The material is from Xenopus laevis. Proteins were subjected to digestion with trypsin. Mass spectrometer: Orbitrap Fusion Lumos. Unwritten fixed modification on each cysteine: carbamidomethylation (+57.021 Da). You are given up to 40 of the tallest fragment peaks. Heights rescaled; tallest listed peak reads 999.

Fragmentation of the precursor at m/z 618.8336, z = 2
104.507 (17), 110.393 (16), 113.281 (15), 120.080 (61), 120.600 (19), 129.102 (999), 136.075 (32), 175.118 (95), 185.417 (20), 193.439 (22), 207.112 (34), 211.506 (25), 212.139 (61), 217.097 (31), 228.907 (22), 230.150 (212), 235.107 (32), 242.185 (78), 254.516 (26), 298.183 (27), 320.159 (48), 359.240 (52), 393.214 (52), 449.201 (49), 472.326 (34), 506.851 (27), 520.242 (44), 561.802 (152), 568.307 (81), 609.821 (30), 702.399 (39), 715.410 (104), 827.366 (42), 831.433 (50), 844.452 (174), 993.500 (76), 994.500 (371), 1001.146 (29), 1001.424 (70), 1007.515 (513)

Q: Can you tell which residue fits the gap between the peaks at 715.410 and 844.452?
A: The peaks are 129.042 apart, matching glutamate (E) with residue mass 129.043.

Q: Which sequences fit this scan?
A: TKYENELALR
Reliability: 99%

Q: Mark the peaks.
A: 1007.515 = y8, 230.150 = b2, 844.452 = y7, 715.410 = y6, 175.118 = y1, 568.307 = y9^2, 212.139 = b2-18, 359.240 = y3, 393.214 = b3, 472.326 = y4, 136.075 = imm(Y), 609.821 = p-18^2